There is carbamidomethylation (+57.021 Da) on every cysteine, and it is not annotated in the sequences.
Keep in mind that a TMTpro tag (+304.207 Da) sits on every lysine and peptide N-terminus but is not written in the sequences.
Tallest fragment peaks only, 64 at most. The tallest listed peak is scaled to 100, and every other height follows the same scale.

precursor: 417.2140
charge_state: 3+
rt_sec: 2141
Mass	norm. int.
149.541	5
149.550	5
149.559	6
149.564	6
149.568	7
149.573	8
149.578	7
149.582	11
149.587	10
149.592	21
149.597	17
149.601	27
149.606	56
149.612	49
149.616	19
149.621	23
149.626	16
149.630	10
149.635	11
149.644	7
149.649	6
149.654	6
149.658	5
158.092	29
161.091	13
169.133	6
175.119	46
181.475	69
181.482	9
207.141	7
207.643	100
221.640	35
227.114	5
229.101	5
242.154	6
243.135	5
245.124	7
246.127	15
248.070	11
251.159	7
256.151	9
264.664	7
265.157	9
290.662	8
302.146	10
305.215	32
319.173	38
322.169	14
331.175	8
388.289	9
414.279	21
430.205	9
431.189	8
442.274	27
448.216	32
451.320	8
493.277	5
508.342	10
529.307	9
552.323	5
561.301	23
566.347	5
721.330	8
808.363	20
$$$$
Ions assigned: y_1 175.119, y_3 319.173, y_4 448.216, y_5 561.301, y_6 721.330, y_7 808.363, b_1 442.274, b_1(2+) 221.640, b_2 529.307, b_2(2+) 265.157, y_1-NH3 158.092, y_2-NH3 245.124, y_3-NH3 302.146, y_4-H2O 430.205, y_4-NH3 431.189, b_2-H2O(2+) 256.151, a_1 414.279, intact tag 305.215
Top hit: HSCLEGSR [almost certain]
Mods: only the fixed ones
Molecular formula: C44[13C]7H85N15[15N]2O17S
Error: -0.3 ppm
Intensity explained: 35%
Cleavages seen: 6 of 7
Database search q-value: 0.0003
Taxon: Mus musculus
Residues whose order the peaks leave open: G6-S7

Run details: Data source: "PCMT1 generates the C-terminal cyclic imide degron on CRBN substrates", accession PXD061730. Species listed for the study: Homo sapiens and Mus musculus. Sample conditions: run type: fraction series; material: hippocampus; tmt channels: wild type and Crbn knockout mice (4 each); fraction: 14. Digested with trypsin. The instrument in this experiment was Orbitrap Eclipse; ions were fragmented by HCD.